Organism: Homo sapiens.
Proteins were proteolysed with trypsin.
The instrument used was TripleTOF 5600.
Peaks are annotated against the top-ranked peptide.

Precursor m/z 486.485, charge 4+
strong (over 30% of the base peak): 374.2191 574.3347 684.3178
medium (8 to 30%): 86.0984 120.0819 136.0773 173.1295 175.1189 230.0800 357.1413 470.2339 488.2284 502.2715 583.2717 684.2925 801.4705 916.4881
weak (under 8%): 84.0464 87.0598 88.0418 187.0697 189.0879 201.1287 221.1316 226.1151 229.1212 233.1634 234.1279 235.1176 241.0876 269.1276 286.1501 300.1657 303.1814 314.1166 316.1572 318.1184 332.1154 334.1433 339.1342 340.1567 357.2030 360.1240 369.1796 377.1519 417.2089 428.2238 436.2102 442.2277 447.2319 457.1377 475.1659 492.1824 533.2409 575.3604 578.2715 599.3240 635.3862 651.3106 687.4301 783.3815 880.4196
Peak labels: 175.1189 [y1 +R], 303.1814 [y2 +Q], 374.2191 [y3 +A], 574.3347 [y5 +SL], 687.4301 [y6 +I], 801.4705 [y7 +N], 916.4881 [y8 +D], 189.0879 [b2 +TS], 417.2089 [b4 +ID], 488.2284 [b5 +A], 651.3106 [b6 +Y], 286.1501 [y2-17], 470.2339 [b5-18], 229.1212 [internal-ID], 230.0800 [internal-DN], 84.0464 [Imm-Q-17], 86.0984 [Imm-L/I], 120.0819 [Imm-F], 136.0773 [Imm-Y]
First choice: TSIDAYDNFDNISLAQR (99%)
Mods: none
Molecular formula: C83H127N23O31
Calculated monoisotopic mass: 1941.9068 Da
Matched intensity: 53%
Backbone bonds with an ion: 11 of 16
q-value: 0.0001
Precursor neutral mass: 1941.911 Da
Residues the ladder does not order: T1-S2, I3-D4, D7-F9, S13-L14